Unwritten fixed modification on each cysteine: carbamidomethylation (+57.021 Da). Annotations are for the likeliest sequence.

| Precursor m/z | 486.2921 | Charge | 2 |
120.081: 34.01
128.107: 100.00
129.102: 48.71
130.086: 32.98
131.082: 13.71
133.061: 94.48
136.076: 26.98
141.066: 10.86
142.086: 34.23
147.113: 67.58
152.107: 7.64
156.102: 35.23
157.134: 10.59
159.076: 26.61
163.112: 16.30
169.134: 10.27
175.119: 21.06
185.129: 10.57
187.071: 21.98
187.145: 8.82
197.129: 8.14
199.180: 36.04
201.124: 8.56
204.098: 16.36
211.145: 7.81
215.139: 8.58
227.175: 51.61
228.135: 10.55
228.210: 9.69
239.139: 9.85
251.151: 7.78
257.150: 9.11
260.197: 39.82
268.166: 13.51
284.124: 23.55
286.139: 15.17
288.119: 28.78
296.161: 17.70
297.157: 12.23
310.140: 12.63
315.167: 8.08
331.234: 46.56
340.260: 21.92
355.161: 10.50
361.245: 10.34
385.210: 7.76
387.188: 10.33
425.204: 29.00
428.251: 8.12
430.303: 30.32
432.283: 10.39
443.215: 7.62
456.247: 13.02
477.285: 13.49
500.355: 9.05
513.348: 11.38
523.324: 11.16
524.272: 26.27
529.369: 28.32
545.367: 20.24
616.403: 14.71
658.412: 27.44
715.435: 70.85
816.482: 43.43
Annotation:
* 147.113 = y(1)
* 260.197 = y(2)
* 331.234 = y(3)
* 430.303 = y(4)
* 529.369 = y(5)
* 658.412 = y(6)
* 715.435 = y(7)
* 816.482 = y(8)
* 156.102 = b(1)
* 257.150 = b(2)
* 443.215 = b(4)
* 129.102 = y(1)-H2O
* 130.086 = y(1)-NH3
* 239.139 = b(2)-H2O
* 296.161 = b(3)-H2O
* 425.204 = b(4)-H2O
* 524.272 = b(5)-H2O
* 128.107 = a(1)
* 477.285 = prec-H2O++
* 131.082 = internal TG-CO
* 141.066 = internal TG-H2O
* 157.134 = internal AL-CO
* 159.076 = internal TG
* 185.129 = internal AL
* 187.071 = internal GE
* 286.139 = internal GEV
* 288.119 = internal TGE
* 385.210 = internal GEVV
* 387.188 = internal TGEV
Putative IDs:
1. [Acetyl]-LTGEVVALK (90%)
Mods: acetylation on the N-terminus
Calculated monoisotopic mass: 970.5699 Da
Precursor error: -0.3 ppm
Cleavages seen: 8 of 8
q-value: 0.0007
Protein match: Cyclin-dependent kinase 2 (CDK2, P24941)
Measured neutral mass: 970.570 Da
Residues the ladder does not order: none

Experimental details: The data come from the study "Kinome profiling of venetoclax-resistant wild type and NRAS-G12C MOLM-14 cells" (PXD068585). Sample: Homo sapiens. Digestion protease: trypsin. Spectra were acquired by HCD fragmentation; the instrument was Q Exactive HF.